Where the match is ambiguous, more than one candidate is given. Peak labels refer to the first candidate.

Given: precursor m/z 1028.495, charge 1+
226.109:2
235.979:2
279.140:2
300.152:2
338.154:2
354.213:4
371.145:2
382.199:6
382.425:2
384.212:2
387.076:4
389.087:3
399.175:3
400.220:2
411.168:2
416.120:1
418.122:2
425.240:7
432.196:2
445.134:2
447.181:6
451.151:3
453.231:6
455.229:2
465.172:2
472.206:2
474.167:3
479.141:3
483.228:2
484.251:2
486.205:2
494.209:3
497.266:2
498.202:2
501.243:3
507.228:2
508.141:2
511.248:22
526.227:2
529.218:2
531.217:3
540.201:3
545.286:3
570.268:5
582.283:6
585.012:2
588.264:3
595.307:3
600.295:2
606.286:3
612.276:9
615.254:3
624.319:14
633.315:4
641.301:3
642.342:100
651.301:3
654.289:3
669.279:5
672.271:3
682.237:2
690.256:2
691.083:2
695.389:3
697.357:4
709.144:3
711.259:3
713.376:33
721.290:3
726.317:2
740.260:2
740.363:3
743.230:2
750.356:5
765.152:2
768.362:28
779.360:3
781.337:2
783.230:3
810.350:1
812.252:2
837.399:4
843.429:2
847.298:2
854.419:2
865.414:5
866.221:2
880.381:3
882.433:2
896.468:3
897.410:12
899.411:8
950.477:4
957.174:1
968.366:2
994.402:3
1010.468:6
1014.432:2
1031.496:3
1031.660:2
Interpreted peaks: 545.286 (y_5); 642.342 (y_6); 713.376 (y_7); 612.276 (b_5); 669.279 (b_6); 768.362 (b_7); 897.410 (b_8); 624.319 (y_6-H2O); 651.301 (b_6-H2O); 750.356 (b_7-H2O); 880.381 (b_8-NH3); 641.301 (a_6); 740.363 (a_7); 1010.468 (parent-H2O); 511.248 (int PQGVE)
Peptide matches:
1) WEAPQGVEL, strong
Modifications: none | Formula: C47H69N11O15 | Calculated mass: 1027.4975 Da | Explained intensity: 52% | Cleavages seen: 7 of 8 | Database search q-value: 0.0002 | Organism: Homo sapiens | Precursor neutral mass: 1027.488 Da

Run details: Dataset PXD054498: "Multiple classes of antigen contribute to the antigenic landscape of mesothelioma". Organism of origin: Homo sapiens. Sample conditions: material: pleural effusion cells; clinical group: epithelioid malignant pleural mesothelioma; extract: HLA class I peptides (W6/32 immunoprecipitation). Protease digestion: not performed. The mass spectrometer was Bruker Daltonics timsTOF series.